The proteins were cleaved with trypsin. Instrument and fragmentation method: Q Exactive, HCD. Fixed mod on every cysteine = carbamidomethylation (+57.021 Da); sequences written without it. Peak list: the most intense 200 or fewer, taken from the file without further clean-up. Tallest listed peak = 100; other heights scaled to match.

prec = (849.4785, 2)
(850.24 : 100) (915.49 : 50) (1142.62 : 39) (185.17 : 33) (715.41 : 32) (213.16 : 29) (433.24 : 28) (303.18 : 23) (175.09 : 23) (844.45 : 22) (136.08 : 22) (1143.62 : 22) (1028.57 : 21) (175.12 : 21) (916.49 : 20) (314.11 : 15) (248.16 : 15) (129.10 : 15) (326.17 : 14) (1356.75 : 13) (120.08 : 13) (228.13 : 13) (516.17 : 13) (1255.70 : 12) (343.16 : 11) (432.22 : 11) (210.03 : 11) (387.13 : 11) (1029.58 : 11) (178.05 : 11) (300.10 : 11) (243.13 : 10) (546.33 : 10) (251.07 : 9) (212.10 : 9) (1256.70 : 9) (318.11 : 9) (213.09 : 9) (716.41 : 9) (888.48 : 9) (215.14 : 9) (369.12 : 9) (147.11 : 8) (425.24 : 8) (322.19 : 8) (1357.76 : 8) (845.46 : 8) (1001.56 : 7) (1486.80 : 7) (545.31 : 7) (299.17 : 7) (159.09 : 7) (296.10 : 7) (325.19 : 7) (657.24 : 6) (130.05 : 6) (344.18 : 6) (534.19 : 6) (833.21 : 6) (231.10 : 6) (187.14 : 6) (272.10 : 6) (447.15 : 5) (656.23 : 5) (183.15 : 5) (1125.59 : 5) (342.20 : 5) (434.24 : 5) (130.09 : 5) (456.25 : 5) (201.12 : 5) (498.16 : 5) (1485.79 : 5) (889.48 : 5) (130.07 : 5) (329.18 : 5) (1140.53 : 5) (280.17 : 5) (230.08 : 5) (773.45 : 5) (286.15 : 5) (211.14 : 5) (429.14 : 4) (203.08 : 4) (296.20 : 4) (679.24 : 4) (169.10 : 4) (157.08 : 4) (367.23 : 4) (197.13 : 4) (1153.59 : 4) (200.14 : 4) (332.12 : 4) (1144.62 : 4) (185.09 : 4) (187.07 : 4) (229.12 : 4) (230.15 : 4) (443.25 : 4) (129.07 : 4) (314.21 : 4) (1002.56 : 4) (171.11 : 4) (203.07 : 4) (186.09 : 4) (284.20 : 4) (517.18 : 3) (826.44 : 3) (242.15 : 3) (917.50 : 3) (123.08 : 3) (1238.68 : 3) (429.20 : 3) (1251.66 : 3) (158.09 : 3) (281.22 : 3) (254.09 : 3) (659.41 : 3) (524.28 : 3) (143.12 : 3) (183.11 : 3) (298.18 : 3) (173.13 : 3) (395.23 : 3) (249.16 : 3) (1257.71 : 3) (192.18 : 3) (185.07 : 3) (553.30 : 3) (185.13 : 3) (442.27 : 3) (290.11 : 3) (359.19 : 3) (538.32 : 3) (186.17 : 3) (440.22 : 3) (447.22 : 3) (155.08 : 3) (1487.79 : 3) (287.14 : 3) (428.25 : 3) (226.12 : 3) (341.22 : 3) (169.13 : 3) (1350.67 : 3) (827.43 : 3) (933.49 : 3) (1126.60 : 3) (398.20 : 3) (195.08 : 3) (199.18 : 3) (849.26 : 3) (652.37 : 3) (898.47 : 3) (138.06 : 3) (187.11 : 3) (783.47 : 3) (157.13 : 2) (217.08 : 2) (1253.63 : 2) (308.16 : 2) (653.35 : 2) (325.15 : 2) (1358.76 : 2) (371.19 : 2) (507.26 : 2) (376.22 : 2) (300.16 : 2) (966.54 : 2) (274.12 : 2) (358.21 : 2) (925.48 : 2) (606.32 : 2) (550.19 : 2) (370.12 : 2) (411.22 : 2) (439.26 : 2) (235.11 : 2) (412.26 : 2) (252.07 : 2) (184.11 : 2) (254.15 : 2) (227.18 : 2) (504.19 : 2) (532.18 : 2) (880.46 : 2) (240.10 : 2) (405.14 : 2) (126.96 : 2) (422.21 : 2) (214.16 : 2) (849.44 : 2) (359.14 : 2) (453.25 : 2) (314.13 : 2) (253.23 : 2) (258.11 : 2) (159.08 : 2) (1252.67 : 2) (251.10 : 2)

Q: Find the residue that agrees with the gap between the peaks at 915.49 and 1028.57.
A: A difference of 113.08 is observed; it matches leucine or isoleucine (L/I), residue mass 113.08.

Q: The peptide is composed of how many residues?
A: A total of 15 residues.

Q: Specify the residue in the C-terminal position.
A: Arginine, R.

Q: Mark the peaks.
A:
mz,ion
175.12,y_1
303.18,y_2
432.22,y_3
545.31,y_4
715.41,y_6
844.45,y_7
915.49,y_8
1028.57,y_9
1142.62,y_10
1255.70,y_11
1356.75,y_12
1485.79,y_13
213.16,b_2
342.20,b_3
443.25,b_4
783.47,b_7
158.09,y_1-NH3
286.15,y_2-NH3
826.44,y_7-H2O
827.43,y_7-NH3
898.47,y_8-NH3
1125.59,y_10-NH3
1238.68,y_11-NH3
425.24,b_4-H2O
538.32,b_5-H2O
652.37,b_6-H2O
653.35,b_6-NH3
185.17,a_2
314.21,a_3
240.10,int AEG-H2O
258.11,int AEG
284.20,int GLI
299.17,int NLA
300.16,int EGL
326.17,int LET-H2O
329.18,int TIN
341.22,int INL
344.18,int LET
371.19,int IEQ
412.26,int INLA
442.27,int TINL
186.17,a_2 isotope
214.16,b_2 isotope
716.41,y_6 isotope
845.46,y_7 isotope
916.49,y_8 isotope
917.50,y_8 2nd isotope
1029.58,y_9 isotope
1126.60,y_10-NH3 isotope
1143.62,y_10 isotope
1144.62,y_10 2nd isotope
1256.70,y_11 isotope
1257.71,y_11 2nd isotope
1357.76,y_12 isotope
1358.76,y_12 2nd isotope
1486.80,y_13 isotope
1487.79,y_13 2nd isotope

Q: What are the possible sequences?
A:
  VLETINLAEGLIEQR - 99%

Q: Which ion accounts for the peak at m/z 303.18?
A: The annotation at m/z 303.18 is y_2, which stands for the last 2 residues (QR), charge 1+.

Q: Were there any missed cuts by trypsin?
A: No site was missed.

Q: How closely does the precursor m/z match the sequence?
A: Using the theoretical m/z of 849.4753, one obtains an error of +3.8 ppm.